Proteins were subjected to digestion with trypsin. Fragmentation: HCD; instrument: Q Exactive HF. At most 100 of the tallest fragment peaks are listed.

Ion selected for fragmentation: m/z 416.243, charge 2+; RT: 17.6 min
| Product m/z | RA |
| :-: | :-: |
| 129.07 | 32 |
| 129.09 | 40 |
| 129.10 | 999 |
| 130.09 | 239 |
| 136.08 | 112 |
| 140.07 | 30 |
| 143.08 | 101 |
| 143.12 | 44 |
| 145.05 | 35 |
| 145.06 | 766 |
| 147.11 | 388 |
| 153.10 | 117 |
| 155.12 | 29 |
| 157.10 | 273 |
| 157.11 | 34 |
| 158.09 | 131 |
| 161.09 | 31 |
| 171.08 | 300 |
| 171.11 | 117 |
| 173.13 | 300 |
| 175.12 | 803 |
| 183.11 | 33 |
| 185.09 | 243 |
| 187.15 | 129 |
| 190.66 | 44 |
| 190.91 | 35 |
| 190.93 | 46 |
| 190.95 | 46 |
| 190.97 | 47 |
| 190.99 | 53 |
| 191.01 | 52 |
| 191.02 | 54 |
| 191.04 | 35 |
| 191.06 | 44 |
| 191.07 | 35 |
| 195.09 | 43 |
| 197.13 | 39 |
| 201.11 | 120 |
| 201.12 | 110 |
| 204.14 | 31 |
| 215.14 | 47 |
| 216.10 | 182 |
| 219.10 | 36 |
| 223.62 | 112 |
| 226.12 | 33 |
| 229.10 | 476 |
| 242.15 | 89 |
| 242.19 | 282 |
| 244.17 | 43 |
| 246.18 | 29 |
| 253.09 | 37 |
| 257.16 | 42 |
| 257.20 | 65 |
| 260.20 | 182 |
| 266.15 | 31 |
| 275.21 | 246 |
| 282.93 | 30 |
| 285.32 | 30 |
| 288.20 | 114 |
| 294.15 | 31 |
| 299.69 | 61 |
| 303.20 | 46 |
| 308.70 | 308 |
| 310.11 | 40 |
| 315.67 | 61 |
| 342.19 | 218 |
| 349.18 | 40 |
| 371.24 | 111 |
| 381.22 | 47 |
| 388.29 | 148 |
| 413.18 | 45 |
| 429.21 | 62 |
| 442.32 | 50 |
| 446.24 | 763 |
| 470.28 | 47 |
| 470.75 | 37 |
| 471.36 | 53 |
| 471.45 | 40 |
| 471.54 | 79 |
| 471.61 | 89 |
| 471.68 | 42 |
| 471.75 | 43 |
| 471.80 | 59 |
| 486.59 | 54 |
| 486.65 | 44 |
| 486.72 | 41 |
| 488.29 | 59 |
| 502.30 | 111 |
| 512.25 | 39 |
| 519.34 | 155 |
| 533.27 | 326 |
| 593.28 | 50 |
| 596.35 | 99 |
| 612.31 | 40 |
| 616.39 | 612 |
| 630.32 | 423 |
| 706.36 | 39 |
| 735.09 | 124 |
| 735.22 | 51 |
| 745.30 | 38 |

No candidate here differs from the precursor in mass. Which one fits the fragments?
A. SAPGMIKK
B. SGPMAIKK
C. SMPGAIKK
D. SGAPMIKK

Answer: D

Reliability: near certain
Fragment ions: y1-H2O at 129.10 | y1-NH3 at 130.09 | b2 at 145.06 | y1 at 147.11 | b3 at 216.10 | GAP internal at 226.12 | y2-H2O at 257.20 | y2 at 275.21 | y5(2+) at 308.70 | PMI internal at 342.19 | y3 at 388.29 | PMIK internal at 470.28 | y4 at 519.34 | y5 at 616.39
Looks chimeric with: LSPSPSSR [z=2] - y1 at 175.12 | b2 at 201.12 | y3 at 349.18 | y4 at 446.24 | y5 at 533.27 | y6 at 630.32